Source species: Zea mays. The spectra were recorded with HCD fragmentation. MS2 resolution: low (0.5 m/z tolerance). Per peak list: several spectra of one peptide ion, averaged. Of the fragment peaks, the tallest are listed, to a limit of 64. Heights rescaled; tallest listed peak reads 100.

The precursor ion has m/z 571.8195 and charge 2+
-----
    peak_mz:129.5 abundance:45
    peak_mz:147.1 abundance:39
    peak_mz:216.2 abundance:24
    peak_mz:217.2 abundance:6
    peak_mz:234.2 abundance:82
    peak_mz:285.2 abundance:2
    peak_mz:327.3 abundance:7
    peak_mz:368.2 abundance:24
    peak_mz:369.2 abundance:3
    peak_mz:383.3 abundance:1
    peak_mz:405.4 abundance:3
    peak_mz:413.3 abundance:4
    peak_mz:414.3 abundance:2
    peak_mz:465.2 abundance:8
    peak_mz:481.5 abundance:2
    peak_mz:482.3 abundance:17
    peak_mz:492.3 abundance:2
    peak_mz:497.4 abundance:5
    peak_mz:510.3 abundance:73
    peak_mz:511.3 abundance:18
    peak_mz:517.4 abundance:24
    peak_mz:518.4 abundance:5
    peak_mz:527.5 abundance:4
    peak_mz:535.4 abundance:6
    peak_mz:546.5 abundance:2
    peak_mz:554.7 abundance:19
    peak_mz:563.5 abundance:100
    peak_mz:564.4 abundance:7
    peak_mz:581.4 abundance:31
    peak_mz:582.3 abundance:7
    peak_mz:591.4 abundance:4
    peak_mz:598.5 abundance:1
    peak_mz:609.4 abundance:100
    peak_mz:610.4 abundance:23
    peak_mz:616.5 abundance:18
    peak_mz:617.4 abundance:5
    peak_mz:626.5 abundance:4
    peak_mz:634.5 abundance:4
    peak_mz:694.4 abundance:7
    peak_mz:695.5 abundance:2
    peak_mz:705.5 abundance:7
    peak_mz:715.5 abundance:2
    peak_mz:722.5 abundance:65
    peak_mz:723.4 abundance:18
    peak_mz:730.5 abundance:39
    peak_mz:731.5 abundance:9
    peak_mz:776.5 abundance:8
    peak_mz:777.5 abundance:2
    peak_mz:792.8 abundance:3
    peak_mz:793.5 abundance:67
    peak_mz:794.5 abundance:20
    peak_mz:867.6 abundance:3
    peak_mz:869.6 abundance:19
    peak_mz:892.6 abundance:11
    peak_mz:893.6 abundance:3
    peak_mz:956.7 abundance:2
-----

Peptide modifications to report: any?
No, none to report.

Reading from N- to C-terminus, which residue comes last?
It is lysine (K).

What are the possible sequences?
QFHNVLAVSK
Estimated probability: 99%

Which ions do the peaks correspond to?
- b5-NH3, 609.4
- y2, 234.2
- b4-NH3, 510.3
- b6-NH3, 722.5
- y1, 147.1
- y7, 730.5
- y2-H2O, 216.2
- y5, 517.4
- b5-NH3 isotope, 610.4
- y6, 616.5
- b4-NH3 isotope, 511.3
- b6-NH3 isotope, 723.4
- b8-NH3, 892.6
- y7 isotope, 731.5
- y6 isotope, 617.4
- y5 isotope, 518.4
- b3, 413.3
- b5, 626.5
- b8-NH3 isotope, 893.6
- y8, 867.6
- y6-H2O, 598.5

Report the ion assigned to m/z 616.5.
The peak at m/z 616.5 is the ion y6, which here means the last 6 residues (VLAVSK), charge 1+.

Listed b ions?
b3 and b5.

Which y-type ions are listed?
y1, y2, y5, y6, y7 and y8.